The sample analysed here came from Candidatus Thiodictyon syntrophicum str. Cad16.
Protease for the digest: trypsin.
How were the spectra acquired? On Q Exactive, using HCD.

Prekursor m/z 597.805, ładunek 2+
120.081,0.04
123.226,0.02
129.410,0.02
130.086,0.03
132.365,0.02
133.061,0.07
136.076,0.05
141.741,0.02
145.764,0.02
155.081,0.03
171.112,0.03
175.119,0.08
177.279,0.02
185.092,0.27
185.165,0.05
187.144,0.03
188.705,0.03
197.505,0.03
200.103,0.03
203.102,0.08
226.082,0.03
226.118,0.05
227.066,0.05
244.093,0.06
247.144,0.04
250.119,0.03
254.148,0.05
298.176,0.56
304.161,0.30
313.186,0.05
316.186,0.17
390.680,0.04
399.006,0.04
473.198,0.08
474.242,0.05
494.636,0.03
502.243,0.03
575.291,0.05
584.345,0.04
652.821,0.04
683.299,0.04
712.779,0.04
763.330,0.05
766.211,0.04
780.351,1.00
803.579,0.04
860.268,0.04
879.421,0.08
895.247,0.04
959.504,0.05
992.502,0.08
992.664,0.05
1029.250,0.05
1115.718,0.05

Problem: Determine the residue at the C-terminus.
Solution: That is arginine (R).

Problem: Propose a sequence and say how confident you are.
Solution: TTLVPTYDER (confident, 99%)

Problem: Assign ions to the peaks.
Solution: [(136.08, "immonium Y"), (175.12, "y1"), (185.09, "b2-H2O"), (203.10, "b2"), (298.18, "b3-H2O"), (304.16, "y2"), (316.19, "b3"), (390.68, "y6^2"), (683.30, "y5"), (763.33, "y6-NH3"), (780.35, "y6"), (879.42, "y7"), (992.50, "y8")]

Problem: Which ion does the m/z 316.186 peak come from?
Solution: The ion observed at m/z 316.186 is b3. It represents the first 3 residues (TTL), charge 1+.